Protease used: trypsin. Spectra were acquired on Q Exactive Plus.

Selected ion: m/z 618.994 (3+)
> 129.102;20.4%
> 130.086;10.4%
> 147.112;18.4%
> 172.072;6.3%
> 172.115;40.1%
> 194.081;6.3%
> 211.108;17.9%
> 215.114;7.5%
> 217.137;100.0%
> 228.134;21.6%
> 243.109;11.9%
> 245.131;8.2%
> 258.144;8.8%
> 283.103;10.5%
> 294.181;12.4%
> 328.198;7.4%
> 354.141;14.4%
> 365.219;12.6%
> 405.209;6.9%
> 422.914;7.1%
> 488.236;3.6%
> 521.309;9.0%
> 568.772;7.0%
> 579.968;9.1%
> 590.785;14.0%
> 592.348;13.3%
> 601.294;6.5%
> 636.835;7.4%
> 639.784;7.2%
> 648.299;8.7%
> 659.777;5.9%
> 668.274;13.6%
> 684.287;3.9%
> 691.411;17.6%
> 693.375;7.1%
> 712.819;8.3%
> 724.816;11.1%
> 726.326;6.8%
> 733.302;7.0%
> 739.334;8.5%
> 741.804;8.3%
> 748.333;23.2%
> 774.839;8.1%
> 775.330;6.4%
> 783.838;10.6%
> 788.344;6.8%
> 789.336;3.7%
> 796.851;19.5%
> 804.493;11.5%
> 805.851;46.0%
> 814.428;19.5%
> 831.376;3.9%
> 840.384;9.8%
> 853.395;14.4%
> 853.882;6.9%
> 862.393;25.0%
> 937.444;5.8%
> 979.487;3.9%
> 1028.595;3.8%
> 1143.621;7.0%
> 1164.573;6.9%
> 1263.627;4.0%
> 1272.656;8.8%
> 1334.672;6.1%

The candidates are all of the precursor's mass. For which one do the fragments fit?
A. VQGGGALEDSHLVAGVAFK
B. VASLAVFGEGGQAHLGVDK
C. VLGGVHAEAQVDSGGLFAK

A fits best. The number of matched b and y ions is 17 for A, 2 for B and 4 for C.

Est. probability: 99%
Peak annotations: 228.134 b2, 129.102 y1-H2O, 814.428 y17^2+, 147.112 y1, 211.108 b2-NH3, 691.411 y7, 592.348 y6, 365.219 y3, 294.181 y2, 243.109 internal QGG, 804.493 y8, 130.086 y1-NH3, 521.309 y5, 1272.656 y12, 636.835 y12^2+, 693.375 y13^2+, 1143.621 y11, 1164.573 b12, 172.072 internal GGG, 1334.672 b14, 1263.627 b13, 1028.595 y10